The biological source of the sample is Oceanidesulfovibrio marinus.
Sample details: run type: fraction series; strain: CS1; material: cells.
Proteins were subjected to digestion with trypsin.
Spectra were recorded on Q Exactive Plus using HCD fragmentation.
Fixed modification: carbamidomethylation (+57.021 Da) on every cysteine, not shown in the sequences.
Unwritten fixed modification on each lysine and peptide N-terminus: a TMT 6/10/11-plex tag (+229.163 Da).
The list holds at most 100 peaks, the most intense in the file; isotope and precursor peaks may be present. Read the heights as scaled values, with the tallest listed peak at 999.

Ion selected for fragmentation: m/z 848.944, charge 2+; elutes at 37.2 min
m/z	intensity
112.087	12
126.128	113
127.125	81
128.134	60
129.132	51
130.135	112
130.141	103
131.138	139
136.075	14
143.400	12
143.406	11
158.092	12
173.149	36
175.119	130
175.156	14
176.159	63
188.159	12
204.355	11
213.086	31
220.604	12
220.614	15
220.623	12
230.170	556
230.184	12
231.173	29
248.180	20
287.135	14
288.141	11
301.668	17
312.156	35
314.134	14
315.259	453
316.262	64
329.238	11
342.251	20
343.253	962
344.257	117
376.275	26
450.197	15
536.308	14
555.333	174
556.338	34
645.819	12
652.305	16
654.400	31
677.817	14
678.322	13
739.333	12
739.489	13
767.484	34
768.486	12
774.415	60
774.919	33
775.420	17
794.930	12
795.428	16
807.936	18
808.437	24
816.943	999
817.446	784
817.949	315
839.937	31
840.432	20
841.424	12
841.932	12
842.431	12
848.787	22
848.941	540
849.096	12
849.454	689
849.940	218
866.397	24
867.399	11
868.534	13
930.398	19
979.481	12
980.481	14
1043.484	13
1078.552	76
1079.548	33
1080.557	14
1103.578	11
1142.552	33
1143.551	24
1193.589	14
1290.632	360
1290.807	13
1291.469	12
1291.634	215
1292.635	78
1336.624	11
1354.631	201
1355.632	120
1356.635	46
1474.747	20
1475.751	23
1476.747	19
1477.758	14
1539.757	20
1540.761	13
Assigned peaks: 175.119: y1 +R, 930.398: y7, 1043.484: y8 +I, 1142.552: y9 +V, 1354.631: y11 +PD, 677.817: y11^2, 343.253: b1 +I, 555.333: b3 +PD, 654.400: b4 +V, 767.484: b5 +I, 868.534: b6 +T, 158.092: y1-NH3, 287.135: y2-NH3, 450.197: y3-NH3, 678.322: y5-CH4SO, 866.397: y7-CH4SO, 979.481: y8-CH4SO, 1078.552: y9-CH4SO, 1290.632: y11-CH4SO, 1336.624: y11-H2O, 645.819: y11-CH4SO^2, 315.259: a1, 739.489: a5, 816.943: precursor-CH4SO^2, 839.937: precursor-H2O^2, 848.941: precursor^2, 213.086: internal-PD, 312.156: internal-PDV, 112.087: imm. R-NH3, 136.075: imm. Y, 230.170: intact tag, 126.128: tag reporter, 127.125: tag reporter, 128.134: tag reporter, 129.132: tag reporter, 130.135: tag reporter, 130.141: tag reporter, 131.138: tag reporter, 231.173: intact tag M+1, 316.262: a1 M+1, 344.257: b1 M+1, 556.338: b3 M+1, 768.486: b5 M+1, 817.446: precursor-CH4SO^2 M+1, 817.949: precursor-CH4SO^2 M+2, 840.432: precursor-H2O^2 M+1, 867.399: y7-CH4SO M+1, 980.481: y8-CH4SO M+1, 1079.548: y9-CH4SO M+1, 1080.557: y9-CH4SO M+2, 1143.551: y9 M+1, 1291.634: y11-CH4SO M+1, 1292.635: y11-CH4SO M+2, 1355.632: y11 M+1, 1356.635: y11 M+2
Leading candidate: IPDVITSM(+15.99)QYER
Est. probability: 99%
PTMs: oxidation on M8; Chemical formula: C71[13C]4H122N17[15N]O24S; Explained intensity: 81%; Bond coverage: 6 of 11; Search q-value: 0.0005; From protein: Disulfide reductase (DQK91_21720, A0A6P1ZBR9); Residues: 348-359; Protein's organism: Oceanidesulfovibrio marinus; Observed mass: 1695.873 Da